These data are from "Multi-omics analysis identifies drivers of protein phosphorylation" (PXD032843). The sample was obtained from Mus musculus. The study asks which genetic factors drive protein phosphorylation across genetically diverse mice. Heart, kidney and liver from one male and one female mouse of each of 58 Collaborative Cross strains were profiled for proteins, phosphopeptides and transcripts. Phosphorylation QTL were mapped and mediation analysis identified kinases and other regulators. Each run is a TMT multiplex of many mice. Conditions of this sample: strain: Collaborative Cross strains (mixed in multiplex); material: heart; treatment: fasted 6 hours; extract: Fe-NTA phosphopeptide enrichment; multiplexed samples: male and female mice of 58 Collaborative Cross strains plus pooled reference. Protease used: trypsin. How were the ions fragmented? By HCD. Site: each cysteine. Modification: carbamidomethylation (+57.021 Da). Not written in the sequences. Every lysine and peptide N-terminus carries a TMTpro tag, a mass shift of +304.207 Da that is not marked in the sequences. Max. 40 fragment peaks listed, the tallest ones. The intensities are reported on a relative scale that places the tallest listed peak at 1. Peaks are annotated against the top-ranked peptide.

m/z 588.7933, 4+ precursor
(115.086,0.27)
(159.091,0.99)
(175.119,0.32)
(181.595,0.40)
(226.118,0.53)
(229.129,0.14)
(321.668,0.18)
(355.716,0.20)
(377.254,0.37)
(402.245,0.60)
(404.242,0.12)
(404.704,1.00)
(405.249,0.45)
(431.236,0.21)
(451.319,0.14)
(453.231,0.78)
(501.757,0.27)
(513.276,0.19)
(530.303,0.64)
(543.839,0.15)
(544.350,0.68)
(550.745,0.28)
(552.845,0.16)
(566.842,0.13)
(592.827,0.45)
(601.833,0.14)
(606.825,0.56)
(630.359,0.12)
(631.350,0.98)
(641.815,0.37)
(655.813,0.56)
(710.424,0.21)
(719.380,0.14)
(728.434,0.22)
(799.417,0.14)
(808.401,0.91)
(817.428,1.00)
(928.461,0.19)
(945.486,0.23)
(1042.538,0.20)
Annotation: 175.119: y1 +R; 402.245: y4 +GVA; 530.303: y5 +Q; 631.350: y6 +T; 817.428: y7 +W; 945.486: y8 +Q; 1042.538: y9 +P; 321.668: b2^2 +RT(+79.97); 550.745: b6^2; 655.813: b8^2 +PL; 229.129: y2-NH3; 513.276: y5-NH3; 799.417: y7-H2O; 928.461: y8-NH3; 544.350: b2-H3PO4; 808.401: b4-H3PO4; 404.704: b4-H3PO4^2; 453.231: b5-H3PO4^2; 501.757: b6-H3PO4^2; 606.825: b8-H3PO4^2; 719.380: b10-H3PO4^2; 226.118: int(PQ); 405.249: int(PPPL); 630.359: int(PPPLPQ); 159.091: W immonium
ID: RT(+79.97)PS(+79.97)PPPLPQWTQGVAR
ID confidence: confident, 99%
Precursor error: -3.1 ppm; Share of listed intensity explained: 77%; Bonds covered: 9 of 16; Observed mass: 2351.144 Da